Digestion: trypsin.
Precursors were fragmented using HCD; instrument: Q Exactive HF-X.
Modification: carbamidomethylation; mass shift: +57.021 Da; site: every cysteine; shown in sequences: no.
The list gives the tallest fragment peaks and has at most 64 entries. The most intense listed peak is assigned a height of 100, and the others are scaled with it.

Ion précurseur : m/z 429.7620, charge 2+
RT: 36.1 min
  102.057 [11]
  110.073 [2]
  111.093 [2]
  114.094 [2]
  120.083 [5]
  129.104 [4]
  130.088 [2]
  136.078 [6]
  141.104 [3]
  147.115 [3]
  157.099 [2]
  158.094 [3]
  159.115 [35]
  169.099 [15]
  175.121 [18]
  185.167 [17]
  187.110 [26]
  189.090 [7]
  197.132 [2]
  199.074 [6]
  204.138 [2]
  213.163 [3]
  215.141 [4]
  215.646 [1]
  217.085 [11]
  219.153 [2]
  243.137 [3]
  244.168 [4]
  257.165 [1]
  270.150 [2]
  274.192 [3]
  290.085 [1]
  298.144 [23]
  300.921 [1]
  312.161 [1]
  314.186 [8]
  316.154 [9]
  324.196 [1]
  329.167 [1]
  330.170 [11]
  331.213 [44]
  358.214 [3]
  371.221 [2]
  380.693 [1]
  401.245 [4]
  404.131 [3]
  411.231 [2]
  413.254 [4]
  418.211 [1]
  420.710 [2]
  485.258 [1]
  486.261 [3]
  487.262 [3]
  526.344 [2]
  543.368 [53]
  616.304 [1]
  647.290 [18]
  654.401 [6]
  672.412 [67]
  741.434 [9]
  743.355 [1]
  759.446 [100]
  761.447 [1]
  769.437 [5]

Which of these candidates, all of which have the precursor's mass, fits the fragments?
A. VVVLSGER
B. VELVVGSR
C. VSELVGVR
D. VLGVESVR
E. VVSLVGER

Option C. Matched b and y ions by option: 2 for A, 2 for B, 9 for C, 4 for D and 2 for E.

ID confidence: 99%
Peaks accounted for: 759.45 y7, 672.41 y6, 543.37 y5, 331.21 y3, 159.12 a2, 187.11 b2, 298.14 b3-H2O, 175.12 y1, 185.17 internal LV-CO, 169.10 b2-H2O, 217.09 internal SE, 330.17 internal SEL, 102.06 imm(E), 316.15 b3, 741.43 y7-H2O, 314.19 y3-NH3, 189.09 internal SE-CO, 654.40 y6-H2O, 199.07 internal SE-H2O, 129.10 internal VG-CO, 413.25 y4-NH3, 215.14 internal EL-CO, 213.16 internal LV, 243.14 internal EL, 158.09 y1-NH3, 274.19 y2, 411.23 b4-H2O, 157.10 internal VG, 526.34 y5-NH3, 371.22 y7-H2O^2+, 312.16 internal SEL-H2O, 257.17 y2-NH3, 215.65 y4^2+